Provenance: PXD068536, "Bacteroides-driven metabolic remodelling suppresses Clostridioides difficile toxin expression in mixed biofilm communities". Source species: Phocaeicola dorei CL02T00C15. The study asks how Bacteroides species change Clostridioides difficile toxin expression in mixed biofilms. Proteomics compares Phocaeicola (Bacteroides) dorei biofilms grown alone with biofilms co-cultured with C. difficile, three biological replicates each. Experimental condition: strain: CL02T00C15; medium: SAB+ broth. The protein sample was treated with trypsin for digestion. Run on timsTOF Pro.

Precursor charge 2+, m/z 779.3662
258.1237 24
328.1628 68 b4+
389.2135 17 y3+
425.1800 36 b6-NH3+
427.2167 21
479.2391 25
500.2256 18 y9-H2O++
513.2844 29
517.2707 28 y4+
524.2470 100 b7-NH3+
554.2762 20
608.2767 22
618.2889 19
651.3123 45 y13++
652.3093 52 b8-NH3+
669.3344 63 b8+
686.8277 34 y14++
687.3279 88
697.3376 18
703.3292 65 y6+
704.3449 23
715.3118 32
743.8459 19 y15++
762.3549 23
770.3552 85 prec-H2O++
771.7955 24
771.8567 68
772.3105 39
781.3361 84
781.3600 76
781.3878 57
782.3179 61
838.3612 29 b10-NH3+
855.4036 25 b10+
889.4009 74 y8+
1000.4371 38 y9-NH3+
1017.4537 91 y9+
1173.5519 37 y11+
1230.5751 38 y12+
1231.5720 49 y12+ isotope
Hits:
* ANAAGGVQGEGEQQNK (very strong, 99%)
Mods: none | Chemical formula: C61H100N22O26 | Calculated monoisotopic mass: 1556.7179 Da | Precursor mass error: -0.0 ppm | Bond coverage: 10 of 15 | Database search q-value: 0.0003